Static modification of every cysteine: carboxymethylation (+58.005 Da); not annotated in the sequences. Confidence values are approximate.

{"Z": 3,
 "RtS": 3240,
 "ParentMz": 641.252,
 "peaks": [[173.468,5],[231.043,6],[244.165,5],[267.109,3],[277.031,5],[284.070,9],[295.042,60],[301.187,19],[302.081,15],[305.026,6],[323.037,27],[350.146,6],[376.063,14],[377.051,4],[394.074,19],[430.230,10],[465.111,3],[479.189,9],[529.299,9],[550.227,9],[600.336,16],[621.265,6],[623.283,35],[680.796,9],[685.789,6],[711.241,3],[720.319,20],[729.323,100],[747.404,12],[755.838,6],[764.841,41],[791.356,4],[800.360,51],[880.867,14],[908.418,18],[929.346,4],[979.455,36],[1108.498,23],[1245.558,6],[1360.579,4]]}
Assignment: CCAAPDHEACFAVEGPK (very strong)
Molecular formula: C79H116N20O30S3
Monoisotopic mass: 1920.7328 Da
Intensity explained: 91%
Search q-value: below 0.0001
Measured neutral mass: 1920.734 Da
Matched peaks: 244.17 = y_2; 267.11 = internal HE; 295.04 = a_2; 301.19 = y_3; 305.03 = b_2-18; 323.04 = b_2; 350.15 = internal PDH; 376.06 = b_3-18; 394.07 = b_3; 430.23 = y_4; 465.11 = b_4; 479.19 = internal PDHE; 529.30 = y_5; 550.23 = internal PDHEA; 600.34 = y_6; 623.28 = y_11(2+); 680.80 = y_12(2+); 711.24 = internal PDHEAC; 720.32 = y_13-18(2+); 729.32 = y_13(2+); 747.40 = y_7; 755.84 = y_14-18(2+); 764.84 = y_14(2+); 791.36 = y_15-18(2+); 800.36 = y_15(2+); 880.87 = y_16(2+); 908.42 = y_8; 979.46 = y_9; 1108.50 = y_10; 1245.56 = y_11; 1360.58 = y_12

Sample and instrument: Material from Sus scrofa was analysed. The sample: material: vocal fold; treatment: native (not decellularized). Proteolytic enzyme: trypsin. Measured on Orbitrap Fusion.